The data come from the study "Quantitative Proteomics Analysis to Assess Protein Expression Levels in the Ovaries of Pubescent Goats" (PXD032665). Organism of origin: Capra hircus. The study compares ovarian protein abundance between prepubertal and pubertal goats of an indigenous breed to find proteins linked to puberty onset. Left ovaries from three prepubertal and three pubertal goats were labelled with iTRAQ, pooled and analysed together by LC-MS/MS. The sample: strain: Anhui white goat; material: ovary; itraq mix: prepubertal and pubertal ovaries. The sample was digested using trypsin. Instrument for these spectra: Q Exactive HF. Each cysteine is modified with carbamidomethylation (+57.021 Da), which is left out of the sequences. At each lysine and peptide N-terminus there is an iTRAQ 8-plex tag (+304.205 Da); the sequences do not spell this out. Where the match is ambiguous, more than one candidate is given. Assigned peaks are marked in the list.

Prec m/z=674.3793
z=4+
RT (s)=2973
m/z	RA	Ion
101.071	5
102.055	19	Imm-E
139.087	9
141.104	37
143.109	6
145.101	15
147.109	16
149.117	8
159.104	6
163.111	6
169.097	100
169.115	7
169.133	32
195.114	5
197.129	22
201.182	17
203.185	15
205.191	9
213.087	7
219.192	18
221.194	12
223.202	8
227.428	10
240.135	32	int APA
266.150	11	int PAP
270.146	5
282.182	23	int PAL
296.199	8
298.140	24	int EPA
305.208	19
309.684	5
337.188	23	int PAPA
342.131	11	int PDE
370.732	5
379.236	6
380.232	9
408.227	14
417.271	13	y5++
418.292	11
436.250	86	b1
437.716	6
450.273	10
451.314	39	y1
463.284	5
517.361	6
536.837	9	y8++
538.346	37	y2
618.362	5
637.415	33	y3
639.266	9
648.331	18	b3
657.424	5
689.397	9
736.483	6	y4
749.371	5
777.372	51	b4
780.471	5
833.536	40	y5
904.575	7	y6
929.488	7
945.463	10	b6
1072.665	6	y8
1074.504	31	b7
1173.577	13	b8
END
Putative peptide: MPDEPAEVPALPAPAAPVVSK
Match probability: 99%
Also possible: nothing close
Modified residues: only the fixed ones
Elemental formula: C108[13C]14H200N28[15N]2O35S
Calculated mass: 2693.4923 Da
Mass error: -1.6 ppm
Share of listed intensity explained: 51%
Bonds covered: 13 of 20
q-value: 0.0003
Residues the ladder does not order: P2-D3, P5-A6, P9-A13, P14-A15